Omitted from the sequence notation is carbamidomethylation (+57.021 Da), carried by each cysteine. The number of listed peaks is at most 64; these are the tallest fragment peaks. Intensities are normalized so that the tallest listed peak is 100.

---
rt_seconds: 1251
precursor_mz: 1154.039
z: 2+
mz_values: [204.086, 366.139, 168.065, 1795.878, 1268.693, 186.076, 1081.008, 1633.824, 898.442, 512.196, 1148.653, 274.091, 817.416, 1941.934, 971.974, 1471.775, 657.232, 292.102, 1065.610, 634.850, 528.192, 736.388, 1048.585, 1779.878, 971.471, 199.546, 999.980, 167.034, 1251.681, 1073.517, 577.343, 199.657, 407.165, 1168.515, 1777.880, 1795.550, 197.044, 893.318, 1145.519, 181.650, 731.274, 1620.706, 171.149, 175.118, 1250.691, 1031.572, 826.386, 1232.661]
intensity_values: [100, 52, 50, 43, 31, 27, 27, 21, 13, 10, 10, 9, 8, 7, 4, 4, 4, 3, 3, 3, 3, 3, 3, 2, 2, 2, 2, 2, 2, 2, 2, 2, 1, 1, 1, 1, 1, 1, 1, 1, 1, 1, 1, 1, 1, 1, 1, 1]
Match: VVLGAHNLSR, glycosylated (about 1241 Da of glycan, composition uncertain)
Probability correct: 0.90
Other possibilities: none
Neutral mass: 2306.063 Da
Assigned peaks: 175.118 y1, 577.343 b6, 736.388 y7-H2O, 171.149 a2, 168.065 ox HexNAc-2H2O, 186.076 ox HexNAc-H2O, 204.086 ox HexNAc, 366.139 ox HexHexNAc, 512.196 ox HexHexNAcFuc, 528.192 ox Hex2HexNAc, 634.850 Y1++, 817.416 Y3++, 898.442 Y4++, 1065.610 Y0, 1268.693 Y1, 1471.775 Y2, 1633.824 Y3, 1795.878 Y4

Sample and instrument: Digested with trypsin. Fragmentation technique: HCD.